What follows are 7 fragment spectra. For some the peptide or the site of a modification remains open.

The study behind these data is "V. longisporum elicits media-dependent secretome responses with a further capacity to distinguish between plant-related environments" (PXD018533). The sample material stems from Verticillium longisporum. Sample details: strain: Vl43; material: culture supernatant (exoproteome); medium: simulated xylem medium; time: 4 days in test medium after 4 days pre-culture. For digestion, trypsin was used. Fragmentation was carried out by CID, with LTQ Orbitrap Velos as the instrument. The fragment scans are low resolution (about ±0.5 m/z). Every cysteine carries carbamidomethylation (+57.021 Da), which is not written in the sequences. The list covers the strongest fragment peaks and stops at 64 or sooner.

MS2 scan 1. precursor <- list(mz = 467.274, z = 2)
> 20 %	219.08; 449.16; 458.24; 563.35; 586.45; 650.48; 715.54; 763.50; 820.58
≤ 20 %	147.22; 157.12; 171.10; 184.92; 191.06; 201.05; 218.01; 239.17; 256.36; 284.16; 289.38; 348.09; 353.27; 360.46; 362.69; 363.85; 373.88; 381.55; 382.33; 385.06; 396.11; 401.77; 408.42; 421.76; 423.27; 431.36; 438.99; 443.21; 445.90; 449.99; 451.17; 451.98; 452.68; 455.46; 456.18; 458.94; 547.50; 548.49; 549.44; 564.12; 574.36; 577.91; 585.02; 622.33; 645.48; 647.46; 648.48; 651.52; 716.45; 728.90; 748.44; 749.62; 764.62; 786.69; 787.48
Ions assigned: 147.22 is y1, 289.38 is y3, 360.46 is y4, 586.45 is y6, 715.54 is y7, 219.08 is b2, 348.09 is b3, 574.36 is b5, 645.48 is b6, 443.21 is b4-H2O, 191.06 is a2, 458.24 is prec-H2O^2
Sequence: FAELIAAAK, 99%
Modifications: none
Elemental formula: C44H72N10O12
Calculated monoisotopic mass: 932.5331 Da
Backbone bonds with an ion: 5 of 8

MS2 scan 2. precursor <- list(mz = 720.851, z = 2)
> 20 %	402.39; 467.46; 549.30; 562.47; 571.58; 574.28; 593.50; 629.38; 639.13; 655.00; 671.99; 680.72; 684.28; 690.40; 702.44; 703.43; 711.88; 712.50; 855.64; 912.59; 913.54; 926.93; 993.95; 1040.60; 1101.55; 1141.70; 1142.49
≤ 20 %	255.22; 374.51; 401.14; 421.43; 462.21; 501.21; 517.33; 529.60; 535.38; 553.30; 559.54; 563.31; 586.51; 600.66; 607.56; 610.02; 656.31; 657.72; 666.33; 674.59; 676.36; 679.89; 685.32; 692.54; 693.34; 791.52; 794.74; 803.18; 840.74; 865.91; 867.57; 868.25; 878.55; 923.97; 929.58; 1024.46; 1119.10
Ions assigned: 421.43 is y3, 593.50 is y5, 855.64 is y7, 912.59 is y8, 1040.60 is y10, 1141.70 is y11, 571.58 is y11^2, 586.51 is b6, 711.88 is prec-H2O^2, 913.54 is y8 iso1
Sequence: WLTGAGM[Oxidation]DATVFR, 99%
Modifications: oxidation on M7
Elemental formula: C64H97N17O19S
Calculated monoisotopic mass: 1439.6867 Da
Backbone bonds with an ion: 6 of 12

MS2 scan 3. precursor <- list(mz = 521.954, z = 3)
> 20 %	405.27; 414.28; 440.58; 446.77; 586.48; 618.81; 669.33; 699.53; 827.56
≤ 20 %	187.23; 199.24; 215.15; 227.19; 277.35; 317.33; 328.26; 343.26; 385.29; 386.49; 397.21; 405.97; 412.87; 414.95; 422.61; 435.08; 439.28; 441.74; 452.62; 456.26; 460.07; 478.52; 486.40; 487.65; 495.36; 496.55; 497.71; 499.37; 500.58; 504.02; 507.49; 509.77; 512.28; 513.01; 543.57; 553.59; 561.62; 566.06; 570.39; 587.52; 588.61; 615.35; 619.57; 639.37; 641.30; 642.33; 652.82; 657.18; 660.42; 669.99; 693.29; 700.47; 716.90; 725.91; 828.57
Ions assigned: 570.39 is y10^2, 618.81 is y11^2, 669.33 is y12^2, 446.77 is y12^3, 725.91 is y13^2, 227.19 is b2, 328.26 is b3, 385.29 is b7^2, 199.24 is a2
Sequence: LLTPQESIEHVAAR, 99%
Modifications: none
Elemental formula: C68H114N20O22
Calculated monoisotopic mass: 1562.8417 Da
Backbone bonds with an ion: 5 of 13

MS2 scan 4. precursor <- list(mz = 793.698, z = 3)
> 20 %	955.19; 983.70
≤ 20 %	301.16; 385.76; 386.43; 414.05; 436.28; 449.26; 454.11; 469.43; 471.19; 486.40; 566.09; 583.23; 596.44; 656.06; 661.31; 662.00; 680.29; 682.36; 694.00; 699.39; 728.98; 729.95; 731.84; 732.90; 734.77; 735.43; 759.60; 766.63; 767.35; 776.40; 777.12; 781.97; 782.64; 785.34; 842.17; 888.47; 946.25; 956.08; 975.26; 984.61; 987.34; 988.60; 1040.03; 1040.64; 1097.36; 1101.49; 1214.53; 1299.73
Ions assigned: 842.17 is y15^2, 955.19 is y17^2, 983.70 is y18^2, 1040.03 is y19^2, 731.84 is y20^3, 414.05 is b4, 471.19 is b5, 454.11 is b5-NH3, 680.29 is b7-NH3, 777.12 is b8-NH3
Sequence: GENIGPEPEANDM[Oxidation]GLGLGWHNR, 90%
Modifications: oxidation on M13
Elemental formula: C100H151N31O35S
Calculated monoisotopic mass: 2378.0710 Da
Backbone bonds with an ion: 5 of 21

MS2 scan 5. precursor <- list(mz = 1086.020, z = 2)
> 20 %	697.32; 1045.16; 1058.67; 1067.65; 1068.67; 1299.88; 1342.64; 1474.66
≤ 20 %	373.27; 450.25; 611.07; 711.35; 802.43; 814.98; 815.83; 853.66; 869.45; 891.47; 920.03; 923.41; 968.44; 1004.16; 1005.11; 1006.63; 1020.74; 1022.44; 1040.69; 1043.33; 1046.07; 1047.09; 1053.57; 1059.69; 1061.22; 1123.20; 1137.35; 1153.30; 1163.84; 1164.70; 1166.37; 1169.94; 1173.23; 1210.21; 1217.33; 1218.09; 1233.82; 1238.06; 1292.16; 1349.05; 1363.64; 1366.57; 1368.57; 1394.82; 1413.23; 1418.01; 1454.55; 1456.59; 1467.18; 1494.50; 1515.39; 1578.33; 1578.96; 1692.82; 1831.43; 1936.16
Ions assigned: 1474.66 is y14, 697.32 is b8, 923.41 is b10, 1394.82 is b14, 1578.96 is b16, 1692.82 is b17, 1936.16 is b20, 1456.59 is y14-H2O
Sequence: DAVAAGVIPENLDEALNSGVCG, 45%; or DAVAAGVIPENIDEALNSGVCG, 45%

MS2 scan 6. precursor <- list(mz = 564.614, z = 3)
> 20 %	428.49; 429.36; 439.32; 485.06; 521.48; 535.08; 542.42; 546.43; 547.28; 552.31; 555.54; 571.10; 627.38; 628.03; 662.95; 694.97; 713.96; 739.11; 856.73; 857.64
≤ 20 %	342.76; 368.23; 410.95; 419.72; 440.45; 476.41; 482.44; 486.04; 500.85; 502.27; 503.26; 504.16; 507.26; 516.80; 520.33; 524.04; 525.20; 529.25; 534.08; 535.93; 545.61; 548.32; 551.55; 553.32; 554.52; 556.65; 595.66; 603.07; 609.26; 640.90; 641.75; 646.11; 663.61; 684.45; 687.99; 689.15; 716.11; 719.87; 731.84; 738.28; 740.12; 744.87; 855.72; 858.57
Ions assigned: 547.28 is y4, 684.45 is y5, 428.49 is y7^2, 485.06 is y8^2, 542.42 is y9^2, 571.10 is y10^2, 627.38 is y11^2, 662.95 is y12^2, 719.87 is y13^2, 368.23 is b4, 439.32 is b5, 552.31 is b6, 609.26 is b7, 440.45 is b5 iso1, 548.32 is y4 iso1, 553.32 is b6 iso1
Sequence: [Gln->pyro-Glu]-QAANAIGDIGNHCIVR, 99%
Modifications: cyclisation to pyroglutamate on the N-terminus
Elemental formula: C70H114N24O23S
Calculated monoisotopic mass: 1690.8209 Da
Backbone bonds with an ion: 9 of 15

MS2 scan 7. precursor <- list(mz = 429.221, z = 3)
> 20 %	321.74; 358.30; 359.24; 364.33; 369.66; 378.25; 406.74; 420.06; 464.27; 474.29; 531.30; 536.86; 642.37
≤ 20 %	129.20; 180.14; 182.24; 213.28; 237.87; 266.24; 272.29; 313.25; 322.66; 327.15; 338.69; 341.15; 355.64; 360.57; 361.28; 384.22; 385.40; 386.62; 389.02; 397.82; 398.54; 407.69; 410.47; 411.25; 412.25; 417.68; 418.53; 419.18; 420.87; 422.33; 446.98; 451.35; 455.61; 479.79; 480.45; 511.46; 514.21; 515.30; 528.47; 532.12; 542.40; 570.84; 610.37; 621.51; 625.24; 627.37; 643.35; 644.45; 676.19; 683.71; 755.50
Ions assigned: 359.24 is y3, 474.29 is y4, 531.30 is y5, 266.24 is y5^2, 644.45 is y6, 451.35 is y8^2, 515.30 is y9^2, 385.40 is b3, 642.37 is b5, 321.74 is b5^2, 755.50 is b6, 378.25 is b6^2, 406.74 is b7^2, 464.27 is b8^2, 369.66 is b6-H2O^2 or b6-NH3^2, 455.61 is b8-H2O^2 or b8-NH3^2, 532.12 is y5 iso1, 643.35 is b5 iso1
Sequence: KQQEQLGDPSR, 99%
Modifications: none
Elemental formula: C52H88N18O20
Calculated monoisotopic mass: 1284.6422 Da
Backbone bonds with an ion: 6 of 10